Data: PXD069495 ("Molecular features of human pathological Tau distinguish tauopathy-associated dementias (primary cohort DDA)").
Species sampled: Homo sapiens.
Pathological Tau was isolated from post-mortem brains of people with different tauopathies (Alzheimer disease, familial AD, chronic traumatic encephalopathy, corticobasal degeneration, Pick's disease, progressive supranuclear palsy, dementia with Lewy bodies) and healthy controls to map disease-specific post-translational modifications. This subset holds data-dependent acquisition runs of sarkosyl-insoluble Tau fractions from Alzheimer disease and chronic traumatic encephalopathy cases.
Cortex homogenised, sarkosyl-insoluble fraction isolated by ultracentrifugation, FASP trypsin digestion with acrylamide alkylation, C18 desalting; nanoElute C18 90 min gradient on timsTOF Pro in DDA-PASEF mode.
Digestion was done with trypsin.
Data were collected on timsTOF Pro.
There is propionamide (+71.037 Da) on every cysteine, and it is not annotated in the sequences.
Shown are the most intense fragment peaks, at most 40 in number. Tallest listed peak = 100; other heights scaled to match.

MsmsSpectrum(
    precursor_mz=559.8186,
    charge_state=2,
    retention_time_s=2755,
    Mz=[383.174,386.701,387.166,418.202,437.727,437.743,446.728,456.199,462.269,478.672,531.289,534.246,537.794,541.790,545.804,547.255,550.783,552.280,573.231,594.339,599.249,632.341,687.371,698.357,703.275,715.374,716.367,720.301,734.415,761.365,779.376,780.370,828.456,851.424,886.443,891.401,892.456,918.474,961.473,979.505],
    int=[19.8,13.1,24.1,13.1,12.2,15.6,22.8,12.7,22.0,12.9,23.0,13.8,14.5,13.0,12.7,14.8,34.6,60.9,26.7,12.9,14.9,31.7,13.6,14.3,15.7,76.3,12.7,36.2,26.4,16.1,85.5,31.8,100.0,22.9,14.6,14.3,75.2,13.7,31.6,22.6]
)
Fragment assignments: 418.202 [y3], 437.727 [y7-H2O++], 446.728 [y7++], 531.289 [y4], 632.341 [y5], 715.374 [y6-CH4SO], 761.365 [y6-H2O], 779.376 [y6], 828.456 [y7-CH4SO], 892.456 [y7]
Potential peptides:
1. IILM[Oxidation]TLQDR: firm, 99%
Modifications: oxidation on M4
Molecular formula: C48H87N13O15S
Matched intensity: 43%
Bond coverage: 5 of 8
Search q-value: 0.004
Source protein: NADP-dependent malic enzyme, mitochondrial (ME3, Q16798)
Protein positions: 108-116
Organism: Homo sapiens
Measured neutral mass: 1117.623 Da
Cleavage: one end was not made by the enzyme